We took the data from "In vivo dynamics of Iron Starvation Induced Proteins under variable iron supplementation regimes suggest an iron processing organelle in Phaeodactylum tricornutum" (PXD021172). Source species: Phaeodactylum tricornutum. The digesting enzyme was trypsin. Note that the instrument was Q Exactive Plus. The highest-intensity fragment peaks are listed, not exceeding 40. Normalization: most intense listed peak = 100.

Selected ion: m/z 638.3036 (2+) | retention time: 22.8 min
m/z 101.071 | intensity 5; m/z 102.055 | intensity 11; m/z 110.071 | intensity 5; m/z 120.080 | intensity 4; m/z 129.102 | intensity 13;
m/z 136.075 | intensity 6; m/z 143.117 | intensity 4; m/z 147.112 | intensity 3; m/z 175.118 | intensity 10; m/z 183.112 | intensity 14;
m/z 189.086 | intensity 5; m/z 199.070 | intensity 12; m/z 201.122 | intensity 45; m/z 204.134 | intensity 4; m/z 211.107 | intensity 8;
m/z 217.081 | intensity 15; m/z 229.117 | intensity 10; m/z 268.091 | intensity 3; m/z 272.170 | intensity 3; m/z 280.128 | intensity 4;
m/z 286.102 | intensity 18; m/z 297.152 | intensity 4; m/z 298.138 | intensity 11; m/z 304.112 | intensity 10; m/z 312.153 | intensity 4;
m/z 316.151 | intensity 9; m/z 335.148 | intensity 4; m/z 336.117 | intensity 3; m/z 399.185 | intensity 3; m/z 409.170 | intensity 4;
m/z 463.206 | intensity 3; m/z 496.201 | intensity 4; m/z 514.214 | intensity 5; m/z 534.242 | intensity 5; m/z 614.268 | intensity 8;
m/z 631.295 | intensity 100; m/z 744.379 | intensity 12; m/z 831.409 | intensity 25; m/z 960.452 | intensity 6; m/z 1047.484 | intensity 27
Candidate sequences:
- EVSESLPAQC[+57.0215]R 99%
Mods: carbamidomethylation on C10
Molecular formula: C51H86N16O20S
Intensity explained: 82%
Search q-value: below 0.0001
Species: Phaeodactylum tricornutum
Measured neutral mass: 1274.593 Da
Ions assigned: 101.071 [imm Q]; 102.055 [a1]; 175.118 [y1]; 189.086 [internal-SE-CO]; 199.070 [internal-SE-H2O]; 201.122 [a2]; 211.107 [b2-H2O]; 217.081 [internal-SE]; 229.117 [b2]; 286.102 [internal-SES-H2O]; 297.152 [internal-PAQ]; 298.138 [b3-H2O]; 304.112 [internal-SES]; 316.151 [b3]; 335.148 [y2]; 463.206 [y3]; 514.214 [b5-H2O]; 534.242 [y4]; 614.268 [y5-NH3]; 631.295 [y5]; 744.379 [y6]; 831.409 [y7]; 960.452 [y8]; 1047.484 [y9]